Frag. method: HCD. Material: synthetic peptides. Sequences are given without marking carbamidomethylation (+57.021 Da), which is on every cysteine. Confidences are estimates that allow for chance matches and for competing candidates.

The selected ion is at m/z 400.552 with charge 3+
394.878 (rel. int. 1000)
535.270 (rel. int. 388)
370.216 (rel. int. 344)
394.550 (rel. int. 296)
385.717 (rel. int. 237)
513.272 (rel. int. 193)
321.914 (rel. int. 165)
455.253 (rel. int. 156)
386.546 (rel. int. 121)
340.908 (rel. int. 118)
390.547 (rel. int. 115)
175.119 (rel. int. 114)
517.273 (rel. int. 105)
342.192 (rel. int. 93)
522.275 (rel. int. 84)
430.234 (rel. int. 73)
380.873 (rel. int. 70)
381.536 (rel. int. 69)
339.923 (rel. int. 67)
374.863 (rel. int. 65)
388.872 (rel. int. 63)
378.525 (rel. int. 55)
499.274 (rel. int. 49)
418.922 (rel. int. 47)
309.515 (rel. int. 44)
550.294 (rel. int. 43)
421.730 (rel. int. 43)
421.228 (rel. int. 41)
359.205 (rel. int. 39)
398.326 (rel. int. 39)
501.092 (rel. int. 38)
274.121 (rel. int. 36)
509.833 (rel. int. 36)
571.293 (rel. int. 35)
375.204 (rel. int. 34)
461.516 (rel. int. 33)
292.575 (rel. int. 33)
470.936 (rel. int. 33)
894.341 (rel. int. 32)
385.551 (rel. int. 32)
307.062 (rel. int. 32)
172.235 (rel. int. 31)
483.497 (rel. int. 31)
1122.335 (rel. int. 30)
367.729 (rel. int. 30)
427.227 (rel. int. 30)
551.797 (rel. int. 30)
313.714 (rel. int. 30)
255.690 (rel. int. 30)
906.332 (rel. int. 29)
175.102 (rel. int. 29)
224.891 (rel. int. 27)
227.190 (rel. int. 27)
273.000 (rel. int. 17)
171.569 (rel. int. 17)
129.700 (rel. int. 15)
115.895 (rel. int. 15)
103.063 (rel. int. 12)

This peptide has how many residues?
Peptide length = 10 residues.

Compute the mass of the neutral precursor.
Mass (neutral) 1198.634 Da, computed as (m/z − 1.00728) × 3.

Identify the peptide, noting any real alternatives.
LCRPRSAPSR
Probability: 99%
Competing matches: none close

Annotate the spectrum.
394.878 precursor-NH3^3, 535.270 y9-NH3^2, 394.550 precursor-H2O^3, 385.717 y7^2, 513.272 b9^2, 455.253 y8-NH3^2, 175.119 y1, 517.273 y5, 342.192 b5^2, 309.515 y8^3, 421.730 b7^2 13C, 421.228 b7^2, 359.205 y3, 274.121 b2